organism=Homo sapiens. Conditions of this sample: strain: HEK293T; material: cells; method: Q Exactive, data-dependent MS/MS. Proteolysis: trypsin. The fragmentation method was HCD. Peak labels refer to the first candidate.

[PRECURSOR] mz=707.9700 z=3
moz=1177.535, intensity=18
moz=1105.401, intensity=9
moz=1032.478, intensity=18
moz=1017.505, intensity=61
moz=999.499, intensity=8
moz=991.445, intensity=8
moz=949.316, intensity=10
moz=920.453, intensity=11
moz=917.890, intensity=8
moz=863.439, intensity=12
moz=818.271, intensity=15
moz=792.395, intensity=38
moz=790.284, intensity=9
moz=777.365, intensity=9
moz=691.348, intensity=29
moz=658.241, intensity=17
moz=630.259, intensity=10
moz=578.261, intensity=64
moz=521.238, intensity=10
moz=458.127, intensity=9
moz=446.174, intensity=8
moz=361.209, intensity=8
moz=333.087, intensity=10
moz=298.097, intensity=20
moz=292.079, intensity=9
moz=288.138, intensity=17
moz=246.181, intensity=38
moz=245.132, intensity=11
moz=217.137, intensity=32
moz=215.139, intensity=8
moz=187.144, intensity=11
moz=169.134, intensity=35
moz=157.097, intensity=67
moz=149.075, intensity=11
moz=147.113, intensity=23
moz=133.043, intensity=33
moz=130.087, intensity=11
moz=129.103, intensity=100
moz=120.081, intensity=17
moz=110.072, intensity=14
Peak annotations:
147.113 → y1
246.181 → y2
361.209 → y3
521.238 → y4
578.261 → y5
691.348 → y6
792.395 → y7
920.453 → y9
1017.505 → y10
1177.535 → y11
917.890 → y16^2
157.097 → b1
288.138 → b2
1105.401 → b8
130.087 → y1-NH3
999.499 → y10-H2O
129.103 → a1
187.144 → int(TI-CO)
215.139 → int(TI)
292.079 → int(MC[Carbamidomethyl])
298.097 → int(C[Carbamidomethyl]H)
333.087 → int(GC[Carbamidomethyl]D)
446.174 → int(IGC[Carbamidomethyl]D)
458.127 → int(C[Carbamidomethyl]HC[Carbamidomethyl])
110.072 → immonium H
133.043 → immonium C(cam)
Proposed sequence: [Carbamyl]-LMC[Carbamidomethyl]SLC[Carbamidomethyl]HC[Carbamidomethyl]PGATIGC[Carbamidomethyl]DVK
How sure: high, 99%
Mods: carbamylation on the N-terminus, carbamidomethylation on C3, carbamidomethylation on C6, carbamidomethylation on C8 and carbamidomethylation on C15
Formula: C84H140N26O28S5
Intensity explained: 75%
Protein match: PHD finger protein 6 (PHF6, Q8IWS0)
Position in protein: 80-97
Measured neutral mass: 2120.888 Da